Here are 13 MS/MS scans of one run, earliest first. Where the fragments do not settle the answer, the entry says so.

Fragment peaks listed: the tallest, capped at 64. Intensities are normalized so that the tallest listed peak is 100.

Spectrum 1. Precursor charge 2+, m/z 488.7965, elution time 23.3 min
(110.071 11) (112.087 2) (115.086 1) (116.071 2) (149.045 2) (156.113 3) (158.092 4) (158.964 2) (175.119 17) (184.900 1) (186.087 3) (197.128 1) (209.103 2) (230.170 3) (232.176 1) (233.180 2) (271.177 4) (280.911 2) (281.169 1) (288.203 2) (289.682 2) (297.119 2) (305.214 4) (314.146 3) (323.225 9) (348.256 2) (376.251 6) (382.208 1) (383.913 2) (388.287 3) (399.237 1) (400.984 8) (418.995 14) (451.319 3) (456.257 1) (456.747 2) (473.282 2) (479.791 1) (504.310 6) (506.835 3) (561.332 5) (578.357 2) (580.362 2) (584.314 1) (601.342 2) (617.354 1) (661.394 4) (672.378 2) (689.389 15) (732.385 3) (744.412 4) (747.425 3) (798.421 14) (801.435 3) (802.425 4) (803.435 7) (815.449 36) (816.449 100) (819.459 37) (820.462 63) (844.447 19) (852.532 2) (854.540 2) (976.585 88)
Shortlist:
  [TMTpro]-AGAQGIR (confidence 35%)
  [TMTpro]-AGAQGLR (confidence 35%)
  [TMTpro]-AGAGQIR (confidence 20%)
Assignments under the best match:
mz,ion
976.585,parent
175.119,y1
689.389,b5
376.251,b1
504.310,b3
305.214,cleaved tag
158.092,y1-NH3
271.177,y2-NH3
661.394,a5
601.342,y6
112.087,R-NH3 immonium
473.282,y4
348.256,a1
288.203,y2
584.314,y6-NH3
456.257,y4-NH3
479.791,parent-H2O 2+

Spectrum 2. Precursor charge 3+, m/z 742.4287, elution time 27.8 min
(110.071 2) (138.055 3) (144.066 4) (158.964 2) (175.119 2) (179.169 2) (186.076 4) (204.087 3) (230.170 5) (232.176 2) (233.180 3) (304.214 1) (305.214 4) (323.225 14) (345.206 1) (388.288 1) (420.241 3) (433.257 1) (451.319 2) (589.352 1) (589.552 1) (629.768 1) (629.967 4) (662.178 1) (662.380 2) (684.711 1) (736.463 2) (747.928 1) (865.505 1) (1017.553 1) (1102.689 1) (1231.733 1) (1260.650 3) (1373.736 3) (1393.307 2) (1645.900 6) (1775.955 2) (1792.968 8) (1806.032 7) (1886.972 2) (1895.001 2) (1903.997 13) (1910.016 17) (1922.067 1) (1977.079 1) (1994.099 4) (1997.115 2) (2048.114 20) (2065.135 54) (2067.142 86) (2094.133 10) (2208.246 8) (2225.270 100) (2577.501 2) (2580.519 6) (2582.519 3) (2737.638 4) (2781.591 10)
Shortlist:
  [TMTpro]-DK[TMTpro]LHEEEERK[TMTpro] (confidence 90%)
Explained intensity: 29%
Assignments:
mz,ion
2225.270,parent
1806.032,y9
305.214,cleaved tag
420.241,b1
1373.736,y8
1260.650,y7
110.071,H immonium
736.463,y3
451.319,y1
433.257,y4 2+
304.214,y2 2+
1231.733,b5
1102.689,b4
865.505,y4

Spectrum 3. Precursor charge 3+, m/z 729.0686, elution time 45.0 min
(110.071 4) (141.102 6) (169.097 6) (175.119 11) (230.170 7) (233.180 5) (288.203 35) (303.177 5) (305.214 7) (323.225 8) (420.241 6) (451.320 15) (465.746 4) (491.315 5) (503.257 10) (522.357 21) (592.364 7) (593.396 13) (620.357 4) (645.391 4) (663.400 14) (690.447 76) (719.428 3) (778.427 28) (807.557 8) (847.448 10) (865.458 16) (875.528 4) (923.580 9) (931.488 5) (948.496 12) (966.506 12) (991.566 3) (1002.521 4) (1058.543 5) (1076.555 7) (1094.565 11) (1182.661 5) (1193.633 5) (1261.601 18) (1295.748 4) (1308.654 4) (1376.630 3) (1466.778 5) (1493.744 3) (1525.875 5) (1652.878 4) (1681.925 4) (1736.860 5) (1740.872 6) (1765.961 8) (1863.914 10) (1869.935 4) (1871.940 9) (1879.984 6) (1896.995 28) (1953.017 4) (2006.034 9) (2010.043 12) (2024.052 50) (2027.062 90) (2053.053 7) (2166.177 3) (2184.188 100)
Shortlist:
  [TMTpro]-DLSVSTGK[TMTpro]EEQDIR (confidence 80%)
  something else (confidence 20%)
Assignments:
mz,ion
288.203,y2
175.119,y1
1765.961,y13
592.364,a3
305.214,cleaved tag
420.241,b1
1879.984,b12-H2O
1466.778,y10
1525.875,b9
1652.878,y12
620.357,b3
719.428,b4

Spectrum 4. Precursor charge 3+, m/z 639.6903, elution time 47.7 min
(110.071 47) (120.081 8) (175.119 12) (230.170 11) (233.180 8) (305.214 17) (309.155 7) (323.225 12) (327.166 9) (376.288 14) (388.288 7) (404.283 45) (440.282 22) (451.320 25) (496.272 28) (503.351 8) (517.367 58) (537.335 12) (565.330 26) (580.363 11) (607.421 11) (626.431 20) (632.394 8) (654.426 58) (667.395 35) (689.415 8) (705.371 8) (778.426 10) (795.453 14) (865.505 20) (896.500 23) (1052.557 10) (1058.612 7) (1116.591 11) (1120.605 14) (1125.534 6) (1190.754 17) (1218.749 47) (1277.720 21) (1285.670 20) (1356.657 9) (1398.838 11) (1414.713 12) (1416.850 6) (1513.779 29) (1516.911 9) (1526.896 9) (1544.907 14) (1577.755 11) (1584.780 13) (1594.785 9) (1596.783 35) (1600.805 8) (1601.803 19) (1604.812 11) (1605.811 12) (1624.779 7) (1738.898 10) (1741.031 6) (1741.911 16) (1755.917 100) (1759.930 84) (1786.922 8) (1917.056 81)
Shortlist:
  [TMTpro]-VVEGFTDEEK[TMTpro]R (confidence 99%)
Explained intensity: 24%
Assignments:
mz,ion
1917.056,parent
404.283,b1
1513.779,y10
865.505,y4
1285.670,y8
305.214,cleaved tag
376.288,a1
175.119,y1
1414.713,y9
607.421,y2
1052.557,b7
632.394,b3
689.415,b4
503.351,b2
120.081,F immonium

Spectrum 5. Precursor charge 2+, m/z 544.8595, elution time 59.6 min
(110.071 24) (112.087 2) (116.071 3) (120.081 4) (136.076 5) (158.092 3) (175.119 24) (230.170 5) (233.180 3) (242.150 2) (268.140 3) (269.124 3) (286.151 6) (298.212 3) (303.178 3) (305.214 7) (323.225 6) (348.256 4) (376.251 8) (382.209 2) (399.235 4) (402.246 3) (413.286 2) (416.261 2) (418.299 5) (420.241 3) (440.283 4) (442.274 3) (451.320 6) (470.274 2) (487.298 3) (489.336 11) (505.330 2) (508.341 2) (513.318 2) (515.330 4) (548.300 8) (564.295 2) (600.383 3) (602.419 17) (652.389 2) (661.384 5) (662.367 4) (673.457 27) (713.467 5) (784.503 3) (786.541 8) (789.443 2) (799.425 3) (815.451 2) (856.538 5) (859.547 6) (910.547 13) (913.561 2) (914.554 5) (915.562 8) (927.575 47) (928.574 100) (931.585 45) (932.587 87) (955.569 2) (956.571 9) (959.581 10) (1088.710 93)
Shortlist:
  [TMTpro]-ALLALQR (confidence 99%)
Explained intensity: 33%
Assignments:
mz,ion
1088.710,parent
673.457,b4
175.119,y1
602.419,b3
489.336,b2
376.251,b1
786.541,b5
305.214,cleaved tag
286.151,y2-NH3
713.467,y6
399.235,y3-NH3
348.256,a1
158.092,y1-NH3
487.298,y4
600.383,y5
303.178,y2
112.087,R-NH3 immonium
470.274,y4-NH3
416.261,y3

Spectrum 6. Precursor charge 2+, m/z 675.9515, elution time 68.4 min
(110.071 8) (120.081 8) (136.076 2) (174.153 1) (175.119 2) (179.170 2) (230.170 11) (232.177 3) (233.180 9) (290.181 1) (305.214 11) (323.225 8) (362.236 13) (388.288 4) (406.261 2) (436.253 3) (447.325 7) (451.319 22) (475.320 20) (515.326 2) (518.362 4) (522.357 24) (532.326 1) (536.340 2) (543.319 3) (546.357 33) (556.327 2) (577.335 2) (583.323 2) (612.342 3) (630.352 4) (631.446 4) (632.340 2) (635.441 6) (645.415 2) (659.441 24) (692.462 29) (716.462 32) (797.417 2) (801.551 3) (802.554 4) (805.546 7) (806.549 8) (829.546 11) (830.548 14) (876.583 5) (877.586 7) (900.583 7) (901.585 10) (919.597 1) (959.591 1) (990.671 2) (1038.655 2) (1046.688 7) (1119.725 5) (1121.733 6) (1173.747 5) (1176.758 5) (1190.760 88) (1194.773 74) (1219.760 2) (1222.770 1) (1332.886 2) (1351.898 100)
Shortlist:
  [TMTpro]-GLALGIAK[TMTpro] (confidence 99%)
Explained intensity: 38%
Assignments:
mz,ion
546.357,b3
716.462,b5
692.462,y4
659.441,b4
522.357,y2
451.319,y1
475.320,b2
362.236,b1
829.546,b6
305.214,cleaved tag
805.546,y5
447.325,a2
900.583,b7
635.441,y3
876.583,y6
518.362,a3
631.446,a4
801.551,a6

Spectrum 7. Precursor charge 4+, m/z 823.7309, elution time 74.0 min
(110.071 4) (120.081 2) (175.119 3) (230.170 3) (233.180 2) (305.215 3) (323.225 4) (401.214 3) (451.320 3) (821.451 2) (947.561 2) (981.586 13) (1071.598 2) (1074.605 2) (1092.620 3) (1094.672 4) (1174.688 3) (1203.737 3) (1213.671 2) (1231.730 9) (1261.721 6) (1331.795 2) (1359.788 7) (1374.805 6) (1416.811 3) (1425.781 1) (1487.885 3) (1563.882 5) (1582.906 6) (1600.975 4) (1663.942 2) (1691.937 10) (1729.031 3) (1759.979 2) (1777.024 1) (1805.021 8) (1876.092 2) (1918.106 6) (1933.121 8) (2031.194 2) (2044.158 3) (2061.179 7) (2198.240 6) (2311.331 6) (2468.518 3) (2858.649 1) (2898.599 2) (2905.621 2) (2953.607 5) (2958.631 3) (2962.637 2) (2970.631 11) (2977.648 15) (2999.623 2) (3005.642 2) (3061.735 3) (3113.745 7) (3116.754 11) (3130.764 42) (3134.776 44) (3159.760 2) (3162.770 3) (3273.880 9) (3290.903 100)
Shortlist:
  [TMTpro]-EK[TMTpro]DLHQGFQLLLSNLNK[TMTpro]PER (confidence 99%)
Explained intensity: 34%
Assignments:
mz,ion
981.586,b3
1691.937,b9
1231.730,b5
1933.121,y14
1805.021,b10
2061.179,y15
1359.788,b6
1261.721,y8
1918.106,b11
1374.805,y9
2311.331,y17
2198.240,y16
1563.882,b8
1094.672,b4
110.071,H immonium
1600.975,y11
401.214,y3
175.119,y1
1487.885,y10
1416.811,b7
2044.158,y15-NH3
1203.737,a5
1174.688,y7
305.215,cleaved tag
1729.031,y12
120.081,F immonium
1876.092,y13
2031.194,b12
947.561,y5
1213.671,y18 2+
1331.795,a6
1663.942,a9
2858.649,y19
1777.024,a10

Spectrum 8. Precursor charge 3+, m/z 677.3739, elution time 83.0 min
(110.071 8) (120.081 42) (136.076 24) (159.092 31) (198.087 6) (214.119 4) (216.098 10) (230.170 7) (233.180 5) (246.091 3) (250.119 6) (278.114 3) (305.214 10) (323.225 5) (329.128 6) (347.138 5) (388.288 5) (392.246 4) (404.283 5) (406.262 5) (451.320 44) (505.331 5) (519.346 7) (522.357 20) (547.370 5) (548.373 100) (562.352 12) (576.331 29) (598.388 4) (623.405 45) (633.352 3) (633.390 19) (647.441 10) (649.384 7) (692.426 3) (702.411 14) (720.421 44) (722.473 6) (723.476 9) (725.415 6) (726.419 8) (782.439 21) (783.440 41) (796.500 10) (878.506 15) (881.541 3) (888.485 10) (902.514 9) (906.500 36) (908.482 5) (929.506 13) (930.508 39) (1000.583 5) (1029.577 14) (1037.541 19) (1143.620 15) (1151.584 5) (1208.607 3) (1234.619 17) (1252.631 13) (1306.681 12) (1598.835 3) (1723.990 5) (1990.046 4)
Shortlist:
  [TMTpro]-TINSWMNTMVPK[TMTpro] (confidence 99%)
Explained intensity: 47%
Assignments:
mz,ion
548.373,y2
451.320,y1
720.421,b4
906.500,b5
159.092,W immonium
633.390,b3
1037.541,b6
1234.619,b8-H2O
878.506,a5
702.411,b4-H2O
1252.631,b8
647.441,y3
216.098,int NT
305.214,cleaved tag
888.485,b5-H2O
519.346,b2
329.128,int MNT-H2O
198.087,int NT-H2O
406.262,b1
1151.584,b7
347.138,int MNT
692.426,a4
246.091,int MN

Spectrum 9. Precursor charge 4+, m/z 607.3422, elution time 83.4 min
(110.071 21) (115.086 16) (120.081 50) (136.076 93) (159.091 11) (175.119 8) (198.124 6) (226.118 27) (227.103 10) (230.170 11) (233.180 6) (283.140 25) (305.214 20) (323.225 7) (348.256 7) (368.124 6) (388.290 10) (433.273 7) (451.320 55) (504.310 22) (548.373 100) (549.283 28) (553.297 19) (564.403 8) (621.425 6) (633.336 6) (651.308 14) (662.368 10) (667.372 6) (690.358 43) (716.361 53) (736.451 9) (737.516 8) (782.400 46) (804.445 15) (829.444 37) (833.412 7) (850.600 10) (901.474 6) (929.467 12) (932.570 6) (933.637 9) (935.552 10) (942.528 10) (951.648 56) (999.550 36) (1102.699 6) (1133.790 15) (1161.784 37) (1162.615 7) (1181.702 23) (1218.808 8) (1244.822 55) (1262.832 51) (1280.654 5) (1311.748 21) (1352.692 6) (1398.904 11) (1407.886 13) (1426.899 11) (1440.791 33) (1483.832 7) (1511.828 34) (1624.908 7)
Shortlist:
  [TMTpro]-EDISK[TMTpro]EEALLGMDLVR (confidence 90%)
Explained intensity: 10%
Assignments:
mz,ion
690.358,y6
549.283,b2
1181.702,b5
305.214,cleaved tag
662.368,b3
175.119,y1
633.336,y5

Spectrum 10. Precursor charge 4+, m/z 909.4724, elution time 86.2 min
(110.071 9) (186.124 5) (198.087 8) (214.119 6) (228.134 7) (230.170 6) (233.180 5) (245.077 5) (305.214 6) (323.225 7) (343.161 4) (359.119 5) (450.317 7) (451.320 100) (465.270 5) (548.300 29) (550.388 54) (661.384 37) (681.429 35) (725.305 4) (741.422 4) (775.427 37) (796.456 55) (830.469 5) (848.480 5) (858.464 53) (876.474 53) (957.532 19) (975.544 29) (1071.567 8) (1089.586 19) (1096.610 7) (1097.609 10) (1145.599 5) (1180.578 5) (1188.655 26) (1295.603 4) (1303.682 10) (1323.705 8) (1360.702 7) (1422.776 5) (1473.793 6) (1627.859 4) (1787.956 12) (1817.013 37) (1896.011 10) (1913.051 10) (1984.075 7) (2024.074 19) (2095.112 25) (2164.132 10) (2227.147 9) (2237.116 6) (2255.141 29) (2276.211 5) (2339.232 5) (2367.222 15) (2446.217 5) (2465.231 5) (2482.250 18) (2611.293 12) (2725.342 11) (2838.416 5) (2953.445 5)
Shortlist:
  [TMTpro]-GADINTVNVDGLTALHQAC[Carbamidomethyl]IDENLDMVK[TMTpro] (confidence 99%)
Explained intensity: 74%
Assignments:
mz,ion
451.320,y1
796.456,y4
550.388,y2
876.474,b6
858.464,b6-H2O
775.427,b5
661.384,b4
681.429,y3
548.300,b3
2255.141,b19
975.544,b7
1188.655,b9
2095.112,b18
957.532,b7-H2O
1089.586,b8
2024.074,b17
1303.682,b10
1896.011,b16
110.071,H immonium
2227.147,a19
1071.567,b8-H2O
1360.702,b11
228.134,int IN
305.214,cleaved tag
214.119,int VN
2237.116,b19-H2O
1473.793,b12
848.480,a6
2465.231,b21-H2O
359.119,int DEN
186.124,int VN-CO
245.077,int DE
343.161,int DIN
1627.859,b14-H2O

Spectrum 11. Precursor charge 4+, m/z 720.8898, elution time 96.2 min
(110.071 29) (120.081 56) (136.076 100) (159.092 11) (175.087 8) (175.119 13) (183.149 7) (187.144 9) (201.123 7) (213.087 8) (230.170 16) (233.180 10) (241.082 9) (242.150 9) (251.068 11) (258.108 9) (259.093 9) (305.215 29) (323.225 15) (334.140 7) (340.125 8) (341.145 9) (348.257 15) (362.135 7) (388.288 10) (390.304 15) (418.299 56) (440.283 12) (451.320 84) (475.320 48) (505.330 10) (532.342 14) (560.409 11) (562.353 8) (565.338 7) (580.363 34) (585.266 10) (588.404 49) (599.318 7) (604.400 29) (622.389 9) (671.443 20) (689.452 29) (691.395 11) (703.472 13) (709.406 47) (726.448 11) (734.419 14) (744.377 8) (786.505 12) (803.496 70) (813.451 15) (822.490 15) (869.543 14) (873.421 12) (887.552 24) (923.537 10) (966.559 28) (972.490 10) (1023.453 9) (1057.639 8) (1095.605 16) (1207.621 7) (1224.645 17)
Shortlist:
  [TMTpro]-IGITNYEEYSLIQETIEEK[TMTpro] (confidence 99%)
Explained intensity: 60%
Assignments:
mz,ion
136.076,Y immonium
451.320,y1
803.496,b5
418.299,b1
588.404,b3
475.320,b2
709.406,y3
580.363,y2
305.215,cleaved tag
689.452,b4
966.559,b6
671.443,b4-H2O
1224.645,b8
1095.605,b7
390.304,a1
822.490,y4
560.409,a3
691.395,y3-H2O
923.537,y5
241.082,int EE-H2O
242.150,int IQ
258.108,int QE
259.093,int EE
562.353,y2-H2O
201.123,int SL
1207.621,b8-NH3

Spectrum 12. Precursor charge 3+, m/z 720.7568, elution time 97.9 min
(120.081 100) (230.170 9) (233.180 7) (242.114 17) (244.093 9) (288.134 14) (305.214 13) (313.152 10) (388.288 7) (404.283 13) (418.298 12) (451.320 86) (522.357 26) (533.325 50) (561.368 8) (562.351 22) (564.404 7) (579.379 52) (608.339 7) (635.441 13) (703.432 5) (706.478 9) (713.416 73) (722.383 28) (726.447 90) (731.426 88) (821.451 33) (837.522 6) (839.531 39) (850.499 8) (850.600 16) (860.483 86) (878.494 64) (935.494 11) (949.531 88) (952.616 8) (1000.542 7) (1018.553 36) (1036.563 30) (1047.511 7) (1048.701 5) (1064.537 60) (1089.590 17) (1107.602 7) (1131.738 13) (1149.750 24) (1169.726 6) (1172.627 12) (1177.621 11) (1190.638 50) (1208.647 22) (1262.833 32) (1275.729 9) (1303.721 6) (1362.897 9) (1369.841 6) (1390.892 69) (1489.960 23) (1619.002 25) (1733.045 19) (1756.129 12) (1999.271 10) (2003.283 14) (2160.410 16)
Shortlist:
  [TMTpro]-LDPTFASATLLFQK[TMTpro] (confidence 99%)
Explained intensity: 63%
Assignments:
mz,ion
120.081,F immonium
726.447,y3
731.426,b4
949.531,b6
860.483,b5-H2O
451.320,y1
713.416,b4-H2O
878.494,b5
579.379,y2
1190.638,b9-H2O
533.325,b2
839.531,y4
1018.553,b7-H2O
1036.563,b7
562.351,y2-NH3
1208.647,b9
1089.590,b8-H2O
305.214,cleaved tag
418.298,b1
850.499,a5
952.616,y5
561.368,y2-H2O
1107.602,b8
1303.721,b10-H2O
703.432,a4

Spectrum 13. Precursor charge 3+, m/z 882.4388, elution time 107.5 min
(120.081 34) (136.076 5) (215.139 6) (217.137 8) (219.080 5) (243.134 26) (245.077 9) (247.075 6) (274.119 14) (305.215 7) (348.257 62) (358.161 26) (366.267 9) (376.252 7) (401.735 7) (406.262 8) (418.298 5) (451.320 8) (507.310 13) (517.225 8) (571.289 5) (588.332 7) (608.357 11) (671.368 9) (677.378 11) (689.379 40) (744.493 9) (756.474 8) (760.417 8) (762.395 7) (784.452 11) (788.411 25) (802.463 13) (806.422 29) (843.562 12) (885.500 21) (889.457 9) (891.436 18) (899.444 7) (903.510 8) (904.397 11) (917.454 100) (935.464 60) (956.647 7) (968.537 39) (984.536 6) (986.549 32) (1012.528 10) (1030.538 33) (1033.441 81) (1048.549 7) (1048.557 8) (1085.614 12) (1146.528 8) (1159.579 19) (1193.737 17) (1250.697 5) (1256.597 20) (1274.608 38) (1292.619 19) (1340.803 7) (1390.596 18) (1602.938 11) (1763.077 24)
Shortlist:
  [TMTpro]-APDTLTTVFFPASWWIM[Oxidation]NNN (confidence 90%)
Explained intensity: 24%
Assignments:
mz,ion
348.257,a1
689.379,b4
120.081,F immonium
986.549,b7-H2O
885.500,b6-H2O
802.463,b5
1085.614,b8-H2O
784.452,b5-H2O
671.368,b4-H2O
903.510,b6
376.252,b1
588.332,b3
305.215,cleaved tag
1250.697,b9

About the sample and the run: Sample species: Rattus norvegicus. Experimental condition: material: hippocampus; time: aged (70 weeks old at start); tmt mix: ethanol gavage and water gavage rats; fraction: 20. Enzyme: trypsin. Spectra were acquired on Q Exactive HF.